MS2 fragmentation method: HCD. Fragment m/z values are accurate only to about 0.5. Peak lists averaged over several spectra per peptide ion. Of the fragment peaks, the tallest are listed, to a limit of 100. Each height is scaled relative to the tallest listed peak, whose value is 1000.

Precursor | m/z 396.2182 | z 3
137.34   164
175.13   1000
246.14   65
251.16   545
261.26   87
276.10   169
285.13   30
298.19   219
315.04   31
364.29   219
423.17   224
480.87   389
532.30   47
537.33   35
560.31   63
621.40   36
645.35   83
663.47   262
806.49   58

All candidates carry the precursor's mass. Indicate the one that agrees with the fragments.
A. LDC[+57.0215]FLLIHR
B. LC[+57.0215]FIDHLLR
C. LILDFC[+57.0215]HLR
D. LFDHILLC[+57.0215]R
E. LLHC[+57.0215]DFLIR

E, namely LLHC[+57.0215]DFLIR.

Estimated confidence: 0.99
Labelled peaks: {"y1": 175.13, "y7++": 480.87, "y5": 663.47, "b3": 364.29, "y5-H2O": 645.35, "y6-NH3": 806.49, "b5-H2O": 621.40, "y8++": 537.33}